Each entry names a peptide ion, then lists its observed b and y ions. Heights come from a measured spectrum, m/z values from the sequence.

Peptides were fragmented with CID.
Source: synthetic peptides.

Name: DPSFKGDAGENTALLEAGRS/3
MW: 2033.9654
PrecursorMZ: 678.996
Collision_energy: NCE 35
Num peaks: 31
262.151 45 y2
319.172 204 y3
373.214 23 y7++
390.210 227 y4
502.720 45 b10++
519.252 454 y5
559.741 45 b11++
575.282 45 b5
580.799 23 y11++
609.310 45 y12++
610.265 227 b12++
632.336 454 y6
644.828 999 y13++
645.784 681 b13++
702.326 590 b14++
730.852 23 y15++
745.420 341 y7
747.331 45 b7
758.868 772 b15++
816.457 114 y8
818.368 45 b8
823.389 522 b16++
858.907 636 b17++
868.434 68 y17++
875.389 68 b9
887.418 295 b18++
911.950 23 y18++
917.505 45 y9
960.477 23 y19++
965.469 454 b19++
1004.432 45 b10

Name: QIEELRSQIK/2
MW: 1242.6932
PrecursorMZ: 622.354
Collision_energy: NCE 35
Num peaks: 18
242.150 70 b2
260.197 230 y2
371.193 200 b3
372.740 30 y6++
388.255 120 y3
428.730 70 b7++
437.261 30 y7++
475.287 40 y4
492.759 150 b8++
549.301 60 b9++
558.325 10 y9++
613.319 160 b5
744.473 50 y6
856.452 729 b7
873.515 30 y7
984.511 999 b8
1097.595 569 b9
1115.642 90 y9

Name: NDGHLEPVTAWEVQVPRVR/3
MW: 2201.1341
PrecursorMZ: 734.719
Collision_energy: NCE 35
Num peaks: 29
424.158 80 b4
427.272 40 y7++
491.793 20 y8++
527.341 40 y4
537.242 100 b5
584.833 30 y9++
610.788 20 b11++
620.352 20 y10++
626.410 20 y5
666.284 140 b6
670.875 50 y11++
675.310 50 b12++
720.410 90 y12++
724.844 20 b13++
754.468 20 y6
768.936 949 y13++
833.457 779 y14++
838.407 30 b15++
853.537 20 y7
862.405 20 b8
886.934 20 b16++
889.999 999 y15++
958.529 90 y16++
963.453 20 b9
964.984 20 b17++
982.579 10 y8
987.039 80 y17++
1014.518 30 b18++
1034.490 10 b10

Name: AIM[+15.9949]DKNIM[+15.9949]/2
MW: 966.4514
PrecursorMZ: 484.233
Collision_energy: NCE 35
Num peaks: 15
166.053 160 y1
185.128 160 b2
279.137 50 y2
332.164 190 b3
392.172 999 y6++
393.180 30 y3
401.710 10 b7++
447.191 60 b4
448.714 130 y7++
521.275 50 y4
575.286 20 b5
636.302 480 y5
689.329 40 b6
783.338 769 y6
802.413 370 b7

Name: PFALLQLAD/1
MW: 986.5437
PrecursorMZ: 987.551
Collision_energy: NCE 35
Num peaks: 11
316.166 50 b3
429.250 110 b4
446.225 40 y4
542.334 210 b5
559.309 50 y5
670.392 509 b6
672.393 60 y6
743.430 40 y7
783.476 999 b7
854.513 819 b8
890.498 20 y8